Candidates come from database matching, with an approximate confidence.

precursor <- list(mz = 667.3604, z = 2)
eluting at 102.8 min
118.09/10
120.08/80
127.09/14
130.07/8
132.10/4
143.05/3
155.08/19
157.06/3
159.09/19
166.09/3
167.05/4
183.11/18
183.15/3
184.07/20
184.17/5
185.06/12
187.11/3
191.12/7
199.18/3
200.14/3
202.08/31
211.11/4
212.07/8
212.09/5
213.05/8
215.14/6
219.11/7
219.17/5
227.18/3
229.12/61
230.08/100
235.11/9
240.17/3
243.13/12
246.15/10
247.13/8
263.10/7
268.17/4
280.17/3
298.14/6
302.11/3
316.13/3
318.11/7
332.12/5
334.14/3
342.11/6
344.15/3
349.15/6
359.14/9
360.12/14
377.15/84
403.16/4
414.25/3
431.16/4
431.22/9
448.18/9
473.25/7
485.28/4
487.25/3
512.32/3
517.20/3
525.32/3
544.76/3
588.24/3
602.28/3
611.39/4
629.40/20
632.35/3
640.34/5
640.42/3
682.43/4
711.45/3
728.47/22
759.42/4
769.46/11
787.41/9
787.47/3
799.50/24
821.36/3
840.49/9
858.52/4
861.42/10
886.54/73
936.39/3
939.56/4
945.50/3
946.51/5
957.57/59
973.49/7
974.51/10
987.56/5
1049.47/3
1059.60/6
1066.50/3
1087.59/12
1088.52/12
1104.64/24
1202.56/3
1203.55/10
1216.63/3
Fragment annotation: y1 at 118.09 | y2 at 247.13 | y5 at 629.40 | y6 at 728.47 | y7 at 799.50 | y8 at 886.54 | y9 at 957.57 | y10 at 1104.64 | b2 at 230.08 | b3 at 377.15 | b4 at 448.18 | b8 at 861.42 | b8^2+ at 431.22 | b9 at 974.51 | b10 at 1087.59 | b11 at 1216.63 | y2-H2O at 229.12 | y5-H2O at 611.39 | y9-H2O at 939.56 | b2-H2O at 212.07 | b2-NH3 at 213.05 | b3-H2O at 359.14 | b3-NH3 at 360.12 | b4-NH3 at 431.16 | b5-H2O at 517.20 | b6-H2O at 588.24 | a2 at 202.08 | a3 at 349.15 | a9 at 946.51 | a10 at 1059.60 | internal FA-CO at 191.12 | internal IL-CO at 199.18 | internal LE-CO at 215.14 | internal FA at 219.11 | internal IL at 227.18 | internal DF-CO at 235.11 | internal LE at 243.13 | internal DF at 263.10 | internal DFA at 334.14 | internal SAVR at 414.25 | internal RILE at 512.32 | immonium F at 120.08
Best hit: NDFASAVRILEV
ID confidence: almost certain
Alternatives: none
Modified residues: none; Elemental formula: C59H96N16O19; Theoretical neutral mass: 1332.7038 Da; Precursor error: +1.9 ppm; Intensity explained: 70%; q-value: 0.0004; Protein's organism: Mus musculus; Measured neutral mass: 1332.706 Da; Stretches of unproven order: N1-D2
Likely co-fragmented peptide: GPLTRDFWDNL, charge 2, m/z 667.33; its peaks: y1 at 132.10 | b2 at 155.08 | y2 at 246.15 | b3 at 268.17 | b5 at 525.32 | b6 at 640.34 | b7 at 787.41 | b8 at 973.49 | y8 at 1066.50 | b9 at 1088.52 | b10 at 1202.56

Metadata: The biological source of the sample is Mus musculus. Heat-stabilized tissue extracted with 0.5% acetic acid or 6 M urea, 10 kDa MWCO filtration, C8 StageTips, no reduction/alkylation; nano-LC C18 160 min gradient on Q Exactive/QE HF, top6 HCD DDA. No digest: the peptides were measured without adding a protease. Frag. method: HCD.